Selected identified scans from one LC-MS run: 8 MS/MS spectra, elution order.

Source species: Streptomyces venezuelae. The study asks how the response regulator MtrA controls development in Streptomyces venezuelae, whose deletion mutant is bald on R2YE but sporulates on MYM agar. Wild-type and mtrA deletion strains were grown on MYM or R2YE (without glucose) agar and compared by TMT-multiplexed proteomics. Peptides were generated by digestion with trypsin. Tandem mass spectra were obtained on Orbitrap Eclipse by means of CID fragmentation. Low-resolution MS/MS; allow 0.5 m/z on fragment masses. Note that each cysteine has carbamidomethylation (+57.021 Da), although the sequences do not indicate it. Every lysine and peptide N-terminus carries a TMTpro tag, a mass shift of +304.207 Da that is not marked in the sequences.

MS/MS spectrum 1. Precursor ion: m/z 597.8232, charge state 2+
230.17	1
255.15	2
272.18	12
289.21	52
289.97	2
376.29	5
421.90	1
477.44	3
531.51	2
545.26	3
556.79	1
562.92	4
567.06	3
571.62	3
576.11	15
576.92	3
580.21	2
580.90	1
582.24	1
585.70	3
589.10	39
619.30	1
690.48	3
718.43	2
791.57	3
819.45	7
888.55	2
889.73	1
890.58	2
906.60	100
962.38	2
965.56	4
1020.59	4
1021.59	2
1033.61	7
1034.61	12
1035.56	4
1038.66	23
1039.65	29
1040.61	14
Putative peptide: ATVNTDNR - confident, 99%
Backbone bonds with an ion: 6 of 7 | Order not fixed by the main ion series: V3-N4
Marked peaks:
272.18	y2-NH3+
289.21	y2+
376.29	b1+
477.44	b2+
589.10	p-H2O++
690.48	b4+
791.57	b5+
819.45	y7+
888.55	b6-H2O+
889.73	b6-H2O+ iso1
906.60	b6+
1020.59	b7+
1021.59	b7+ iso1

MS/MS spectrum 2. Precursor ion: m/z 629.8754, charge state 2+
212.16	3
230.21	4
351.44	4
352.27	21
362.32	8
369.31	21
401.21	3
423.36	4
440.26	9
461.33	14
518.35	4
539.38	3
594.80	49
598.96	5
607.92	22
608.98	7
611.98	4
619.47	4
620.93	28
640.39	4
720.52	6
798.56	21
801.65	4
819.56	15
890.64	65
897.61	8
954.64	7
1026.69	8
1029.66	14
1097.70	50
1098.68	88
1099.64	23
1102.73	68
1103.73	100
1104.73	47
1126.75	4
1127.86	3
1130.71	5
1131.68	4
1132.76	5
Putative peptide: GVGTTVAPPR - confident, 99%
Backbone bonds with an ion: 7 of 9 | Order not fixed by the main ion series: P8-R10
Marked peaks:
351.44	y3-H2O+
352.27	y3-NH3+
362.32	b1+
369.31	y3+
423.36	y4-NH3+
440.26	y4+
461.33	b2+
518.35	b3+
539.38	y5+
619.47	b4+
620.93	p-H2O++
640.39	y6+
720.52	b5+
798.56	y8+
801.65	b6-H2O+
819.56	b6+
890.64	b7+
897.61	y9+

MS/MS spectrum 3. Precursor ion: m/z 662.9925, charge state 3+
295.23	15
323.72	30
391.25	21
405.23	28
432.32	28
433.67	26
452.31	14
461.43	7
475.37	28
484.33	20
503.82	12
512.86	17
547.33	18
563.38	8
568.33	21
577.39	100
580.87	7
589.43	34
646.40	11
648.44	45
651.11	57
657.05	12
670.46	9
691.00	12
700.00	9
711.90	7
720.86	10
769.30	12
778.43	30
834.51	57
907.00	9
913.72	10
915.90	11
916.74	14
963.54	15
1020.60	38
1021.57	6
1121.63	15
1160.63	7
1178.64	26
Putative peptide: FHGYGTGEWTDSAVR - confident, 99%
Backbone bonds with an ion: 12 of 14 | Order not fixed by the main ion series: S12-V14
Marked peaks:
295.23	b2++
323.72	b3++
405.23	b4++
432.32	y4+
452.31	b1+
484.33	b6++
503.82	b7-H2O++
512.86	b7++ or y14+++
547.33	y5+
568.33	b8-H2O++
577.39	b8++
580.87	y11-H2O++
589.43	b2+
646.40	b3+
648.44	y6+
657.05	p-H2O+++
670.46	b9++
691.00	y13-H2O++
700.00	y13++
711.90	b10-H2O++
720.86	b10++
778.43	b11++
834.51	y7+
907.00	b14++
963.54	y8+
1020.60	y9+
1021.57	y9+ iso1
1121.63	y10+
1160.63	y11-H2O+
1178.64	y11+

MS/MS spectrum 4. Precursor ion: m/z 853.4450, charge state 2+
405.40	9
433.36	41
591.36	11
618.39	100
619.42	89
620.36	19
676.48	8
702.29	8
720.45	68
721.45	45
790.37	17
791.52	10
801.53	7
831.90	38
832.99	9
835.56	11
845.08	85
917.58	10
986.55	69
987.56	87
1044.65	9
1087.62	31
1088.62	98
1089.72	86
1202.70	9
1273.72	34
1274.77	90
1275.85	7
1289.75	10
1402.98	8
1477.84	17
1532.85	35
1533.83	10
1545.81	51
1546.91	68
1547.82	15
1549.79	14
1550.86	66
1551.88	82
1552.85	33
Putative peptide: QWTPVGDLSGGER - confident, 99%
Backbone bonds with an ion: 6 of 12 | Order not fixed by the main ion series: P4-V5, G6-D7, L8-G11, E12-R13
Marked peaks:
405.40	a1+
433.36	b1+
591.36	a2+
618.39	y6+
720.45	b3+
790.37	y8+
791.52	y8+ iso1
986.55	y10+
1087.62	y11+
1088.62	b7+
1273.72	y12+
1402.98	b11+

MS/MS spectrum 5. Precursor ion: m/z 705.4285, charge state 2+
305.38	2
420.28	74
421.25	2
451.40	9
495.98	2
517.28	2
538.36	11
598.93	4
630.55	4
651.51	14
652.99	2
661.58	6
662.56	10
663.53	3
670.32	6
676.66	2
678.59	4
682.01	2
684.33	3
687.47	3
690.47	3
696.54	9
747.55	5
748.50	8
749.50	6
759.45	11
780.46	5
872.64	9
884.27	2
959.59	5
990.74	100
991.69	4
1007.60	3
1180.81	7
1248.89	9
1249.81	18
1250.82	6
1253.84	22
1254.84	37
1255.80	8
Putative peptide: DPLELSK - confident, 98%
Backbone bonds with an ion: 6 of 6 | Order not fixed by the main ion series: none
Marked peaks:
420.28	b1+
421.25	b1+ iso1
451.40	y1+
517.28	b2+
538.36	y2+
630.55	b3+
651.51	y3+
696.54	p-H2O++
759.45	b4+
780.46	y4+
872.64	b5+
959.59	b6+
990.74	y6+
991.69	y6+ iso1

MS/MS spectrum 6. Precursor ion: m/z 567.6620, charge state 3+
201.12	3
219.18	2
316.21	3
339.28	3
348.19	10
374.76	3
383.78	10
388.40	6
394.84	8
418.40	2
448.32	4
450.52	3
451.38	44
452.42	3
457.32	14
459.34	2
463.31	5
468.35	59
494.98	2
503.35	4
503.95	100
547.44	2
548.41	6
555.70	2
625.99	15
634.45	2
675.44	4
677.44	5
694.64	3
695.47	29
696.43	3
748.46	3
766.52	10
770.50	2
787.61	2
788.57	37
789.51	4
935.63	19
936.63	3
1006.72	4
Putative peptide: IEAGLFAEDK - confident, 99%
Backbone bonds with an ion: 7 of 9 | Order not fixed by the main ion series: A3-G4, E8-D9
Marked peaks:
348.19	y3++
383.78	y4++
394.84	b5++
418.40	b1+
448.32	y5-H2O++
451.38	y1+
452.42	y1+ iso1
457.32	y5++
459.34	b6-H2O++
468.35	b6++
503.95	b7++
547.44	b2+
548.41	y2-H2O+
625.99	b9++
675.44	b4+
677.44	y3-H2O+
695.47	y3+
696.43	y3+ iso1
748.46	y4-H2O+
766.52	y4+
770.50	b5-H2O+
788.57	b5+
789.51	b5+ iso1
935.63	b6+
936.63	b6+ iso1
1006.72	b7+

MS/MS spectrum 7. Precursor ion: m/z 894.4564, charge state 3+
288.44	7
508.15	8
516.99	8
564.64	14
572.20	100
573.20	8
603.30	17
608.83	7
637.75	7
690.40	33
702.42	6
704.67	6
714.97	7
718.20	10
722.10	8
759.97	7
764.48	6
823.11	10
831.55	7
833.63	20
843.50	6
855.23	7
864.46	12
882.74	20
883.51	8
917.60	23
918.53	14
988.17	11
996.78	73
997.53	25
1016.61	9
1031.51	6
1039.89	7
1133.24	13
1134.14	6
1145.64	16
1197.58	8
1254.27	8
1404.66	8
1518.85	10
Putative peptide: IADQVNSIEEDFVNLSDAELR - confident, 99%
Backbone bonds with an ion: 11 of 20 | Order not fixed by the main ion series: I1-V5, N6-S7, I8-E9, V13-L15, D17-A18
Marked peaks:
288.44	y2+
516.99	b7++
603.30	y5+
690.40	y6+
702.42	b10++
704.67	y12++
831.55	b5+
833.63	b12++
917.60	y8+ or a6+
996.78	b15++
1016.61	y9+
1133.24	b18++
1145.64	b8+ or y10-H2O+
1197.58	b19++
1254.27	b20++
1518.85	b11+

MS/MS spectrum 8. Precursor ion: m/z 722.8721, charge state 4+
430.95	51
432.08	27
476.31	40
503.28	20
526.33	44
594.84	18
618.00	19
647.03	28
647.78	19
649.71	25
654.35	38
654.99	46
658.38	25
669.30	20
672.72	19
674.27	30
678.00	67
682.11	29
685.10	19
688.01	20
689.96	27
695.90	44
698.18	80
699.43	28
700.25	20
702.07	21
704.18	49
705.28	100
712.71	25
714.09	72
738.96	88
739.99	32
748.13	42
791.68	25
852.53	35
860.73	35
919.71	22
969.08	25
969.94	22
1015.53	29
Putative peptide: GVFEDVVDETVSYVNAPLFAQER - probable, 90%
Backbone bonds with an ion: 5 of 22 | Order not fixed by the main ion series: G1-D5, V6-V11, Y13-A16, P17-F19, A20-R23
Marked peaks:
430.95	y7++
503.28	y4+
654.35	y11++
698.18	y12++
748.13	b11++
791.68	b12++
852.53	b5+
860.73	y7+